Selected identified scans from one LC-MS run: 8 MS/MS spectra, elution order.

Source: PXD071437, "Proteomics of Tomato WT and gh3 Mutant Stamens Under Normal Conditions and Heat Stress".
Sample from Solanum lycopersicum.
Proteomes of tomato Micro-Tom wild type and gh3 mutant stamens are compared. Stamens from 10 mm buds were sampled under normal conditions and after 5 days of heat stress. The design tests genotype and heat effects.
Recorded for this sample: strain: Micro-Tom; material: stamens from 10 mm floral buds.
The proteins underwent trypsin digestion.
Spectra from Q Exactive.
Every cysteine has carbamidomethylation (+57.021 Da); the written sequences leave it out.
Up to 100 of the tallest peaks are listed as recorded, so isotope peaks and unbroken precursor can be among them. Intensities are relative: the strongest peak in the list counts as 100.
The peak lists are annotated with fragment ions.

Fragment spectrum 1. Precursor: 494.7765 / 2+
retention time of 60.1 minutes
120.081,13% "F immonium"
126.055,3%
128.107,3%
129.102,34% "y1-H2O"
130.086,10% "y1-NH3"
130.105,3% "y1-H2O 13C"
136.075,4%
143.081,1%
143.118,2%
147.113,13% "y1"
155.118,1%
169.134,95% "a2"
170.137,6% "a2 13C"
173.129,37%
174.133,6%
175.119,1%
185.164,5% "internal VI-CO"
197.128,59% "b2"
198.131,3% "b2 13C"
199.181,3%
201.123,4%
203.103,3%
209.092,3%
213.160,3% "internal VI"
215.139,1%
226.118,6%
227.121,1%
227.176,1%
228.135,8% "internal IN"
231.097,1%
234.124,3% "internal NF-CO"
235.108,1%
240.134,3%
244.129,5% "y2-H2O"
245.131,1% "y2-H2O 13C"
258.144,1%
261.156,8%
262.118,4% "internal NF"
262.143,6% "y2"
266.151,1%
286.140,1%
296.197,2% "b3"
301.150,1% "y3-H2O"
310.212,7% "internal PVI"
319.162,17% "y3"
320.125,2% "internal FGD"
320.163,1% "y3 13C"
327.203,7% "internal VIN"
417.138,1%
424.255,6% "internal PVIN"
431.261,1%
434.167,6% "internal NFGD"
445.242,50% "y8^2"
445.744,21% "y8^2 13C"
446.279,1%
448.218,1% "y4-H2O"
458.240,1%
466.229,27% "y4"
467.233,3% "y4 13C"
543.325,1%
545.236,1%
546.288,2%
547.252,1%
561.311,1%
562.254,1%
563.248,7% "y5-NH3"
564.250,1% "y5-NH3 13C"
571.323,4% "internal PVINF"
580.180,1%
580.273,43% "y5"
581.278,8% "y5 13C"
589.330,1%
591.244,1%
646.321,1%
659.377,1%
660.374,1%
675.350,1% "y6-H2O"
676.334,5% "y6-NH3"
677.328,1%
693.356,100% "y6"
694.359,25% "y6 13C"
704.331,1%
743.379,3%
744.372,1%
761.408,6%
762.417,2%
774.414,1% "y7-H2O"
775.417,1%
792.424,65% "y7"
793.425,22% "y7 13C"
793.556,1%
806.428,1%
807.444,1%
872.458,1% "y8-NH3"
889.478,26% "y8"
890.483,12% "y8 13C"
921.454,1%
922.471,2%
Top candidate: VPVINFGDK [very high, 99%]
Formula: C46H73N11O13
Precursor error: -0.5 ppm
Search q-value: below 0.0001

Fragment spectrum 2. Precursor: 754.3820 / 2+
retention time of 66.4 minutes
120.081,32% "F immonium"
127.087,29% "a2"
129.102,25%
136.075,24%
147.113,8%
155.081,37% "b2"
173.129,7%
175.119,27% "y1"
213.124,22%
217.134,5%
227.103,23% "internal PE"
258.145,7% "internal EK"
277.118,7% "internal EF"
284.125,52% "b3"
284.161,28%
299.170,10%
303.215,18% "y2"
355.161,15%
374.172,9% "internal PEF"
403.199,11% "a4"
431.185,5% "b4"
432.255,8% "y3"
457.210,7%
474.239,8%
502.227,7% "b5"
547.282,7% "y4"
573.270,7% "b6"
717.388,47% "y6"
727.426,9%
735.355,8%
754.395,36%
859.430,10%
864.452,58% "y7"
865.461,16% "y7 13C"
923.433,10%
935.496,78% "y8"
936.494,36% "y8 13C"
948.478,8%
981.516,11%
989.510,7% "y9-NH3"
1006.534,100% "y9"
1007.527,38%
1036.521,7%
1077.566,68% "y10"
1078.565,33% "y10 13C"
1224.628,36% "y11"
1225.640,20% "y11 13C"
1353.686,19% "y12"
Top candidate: GPEFAAAFGIDEKR [very high, 99%]
Formula: C68H102N18O21
Precursor error: +1.8 ppm
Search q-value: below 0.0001

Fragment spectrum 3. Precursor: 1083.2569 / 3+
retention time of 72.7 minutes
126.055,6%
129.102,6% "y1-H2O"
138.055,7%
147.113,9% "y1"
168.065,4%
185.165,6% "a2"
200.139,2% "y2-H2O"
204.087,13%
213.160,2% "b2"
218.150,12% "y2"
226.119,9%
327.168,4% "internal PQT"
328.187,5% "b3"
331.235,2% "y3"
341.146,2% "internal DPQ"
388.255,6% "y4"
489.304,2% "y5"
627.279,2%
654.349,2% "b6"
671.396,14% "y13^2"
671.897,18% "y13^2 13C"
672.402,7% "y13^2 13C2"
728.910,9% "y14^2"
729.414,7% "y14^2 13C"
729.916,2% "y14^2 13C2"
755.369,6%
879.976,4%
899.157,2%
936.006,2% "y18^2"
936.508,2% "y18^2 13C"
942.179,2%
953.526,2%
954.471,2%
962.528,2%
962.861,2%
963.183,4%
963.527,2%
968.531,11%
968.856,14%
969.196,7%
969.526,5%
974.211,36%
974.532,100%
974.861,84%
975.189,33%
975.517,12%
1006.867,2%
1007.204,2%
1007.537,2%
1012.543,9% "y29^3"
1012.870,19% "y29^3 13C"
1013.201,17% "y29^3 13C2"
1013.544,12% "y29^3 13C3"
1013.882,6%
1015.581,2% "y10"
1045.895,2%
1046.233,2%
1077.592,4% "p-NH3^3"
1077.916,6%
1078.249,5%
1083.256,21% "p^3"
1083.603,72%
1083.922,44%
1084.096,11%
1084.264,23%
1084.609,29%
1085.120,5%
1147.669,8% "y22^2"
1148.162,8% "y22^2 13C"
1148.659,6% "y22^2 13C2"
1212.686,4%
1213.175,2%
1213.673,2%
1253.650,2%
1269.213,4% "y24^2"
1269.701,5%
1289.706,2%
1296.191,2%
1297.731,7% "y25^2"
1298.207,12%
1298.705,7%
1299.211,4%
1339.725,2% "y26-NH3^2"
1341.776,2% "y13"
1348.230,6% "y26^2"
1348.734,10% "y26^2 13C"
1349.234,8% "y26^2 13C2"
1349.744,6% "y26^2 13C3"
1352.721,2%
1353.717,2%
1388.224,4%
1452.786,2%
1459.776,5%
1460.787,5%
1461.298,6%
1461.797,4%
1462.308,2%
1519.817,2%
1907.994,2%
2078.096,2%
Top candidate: IVDPQTGNEKPVVISVDDGIRPTTNLTGLAK [very high, 99%]
Formula: C141H239N39O48
Precursor error: +0.9 ppm
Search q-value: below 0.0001

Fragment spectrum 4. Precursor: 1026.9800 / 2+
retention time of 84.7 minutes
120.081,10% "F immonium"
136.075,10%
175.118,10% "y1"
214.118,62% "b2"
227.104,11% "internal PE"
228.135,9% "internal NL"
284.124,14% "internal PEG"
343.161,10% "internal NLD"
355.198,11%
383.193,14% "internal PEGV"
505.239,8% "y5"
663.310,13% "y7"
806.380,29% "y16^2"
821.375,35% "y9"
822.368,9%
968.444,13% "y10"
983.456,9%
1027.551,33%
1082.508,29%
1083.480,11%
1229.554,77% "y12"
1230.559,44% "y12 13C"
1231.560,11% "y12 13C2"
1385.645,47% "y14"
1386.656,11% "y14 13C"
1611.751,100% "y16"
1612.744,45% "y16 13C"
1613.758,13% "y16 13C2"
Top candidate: VNLDPEGVFNFSASAGTGDR [high, 90%]
Formula: C88H133N25O32
Precursor error: -4.6 ppm
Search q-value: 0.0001

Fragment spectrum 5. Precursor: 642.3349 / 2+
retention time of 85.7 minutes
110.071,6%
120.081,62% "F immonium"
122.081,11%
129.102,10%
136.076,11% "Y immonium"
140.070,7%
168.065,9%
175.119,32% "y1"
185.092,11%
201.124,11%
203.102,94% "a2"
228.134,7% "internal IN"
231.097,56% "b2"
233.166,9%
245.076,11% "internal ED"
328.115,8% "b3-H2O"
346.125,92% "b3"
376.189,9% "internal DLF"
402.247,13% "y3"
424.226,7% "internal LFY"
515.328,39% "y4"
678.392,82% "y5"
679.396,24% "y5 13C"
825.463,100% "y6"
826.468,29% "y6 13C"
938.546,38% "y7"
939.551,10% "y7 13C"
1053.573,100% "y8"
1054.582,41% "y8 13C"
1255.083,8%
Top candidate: TEDLFYLINR [very high, 99%]
Formula: C59H90N14O18
Precursor error: -0.4 ppm
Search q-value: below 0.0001

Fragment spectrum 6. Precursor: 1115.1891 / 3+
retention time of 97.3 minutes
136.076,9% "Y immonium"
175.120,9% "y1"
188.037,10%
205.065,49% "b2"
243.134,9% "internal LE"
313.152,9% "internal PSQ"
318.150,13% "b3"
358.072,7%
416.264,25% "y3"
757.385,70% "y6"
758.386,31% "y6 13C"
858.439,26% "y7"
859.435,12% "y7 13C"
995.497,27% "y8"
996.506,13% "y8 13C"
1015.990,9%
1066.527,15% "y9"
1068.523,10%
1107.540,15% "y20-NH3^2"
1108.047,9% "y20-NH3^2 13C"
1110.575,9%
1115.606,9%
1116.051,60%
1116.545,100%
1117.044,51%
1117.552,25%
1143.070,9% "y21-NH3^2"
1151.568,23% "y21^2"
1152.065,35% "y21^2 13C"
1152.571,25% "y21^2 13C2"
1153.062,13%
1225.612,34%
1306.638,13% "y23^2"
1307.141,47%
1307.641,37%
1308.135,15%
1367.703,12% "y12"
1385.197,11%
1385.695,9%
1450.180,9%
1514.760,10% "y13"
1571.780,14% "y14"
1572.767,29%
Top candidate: GM(ox)LEEGVYFAPSQFEAGFTSLAHTPEDIQR [high, 90%]
Formula: C149H219N37O49S
Precursor error: -1.4 ppm
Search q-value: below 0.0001

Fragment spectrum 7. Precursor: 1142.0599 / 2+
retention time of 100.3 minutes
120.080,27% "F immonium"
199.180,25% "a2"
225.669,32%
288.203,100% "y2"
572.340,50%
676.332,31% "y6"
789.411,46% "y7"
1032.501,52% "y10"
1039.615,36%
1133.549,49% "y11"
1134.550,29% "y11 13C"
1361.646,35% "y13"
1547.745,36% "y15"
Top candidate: LLGASFFDADLTGADLSDADLR [high, 90%]
Formula: C100H155N25O36
Precursor error: -0.6 ppm
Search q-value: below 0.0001

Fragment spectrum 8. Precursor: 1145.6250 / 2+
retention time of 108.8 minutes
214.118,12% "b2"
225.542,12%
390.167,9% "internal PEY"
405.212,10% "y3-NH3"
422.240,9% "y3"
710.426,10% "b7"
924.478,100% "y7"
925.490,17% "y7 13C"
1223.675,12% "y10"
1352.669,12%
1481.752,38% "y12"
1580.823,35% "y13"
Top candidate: VNVNALVVEELSVPEYLQFK [high, 90%]
Formula: C106H168N24O32
Precursor error: +4.3 ppm
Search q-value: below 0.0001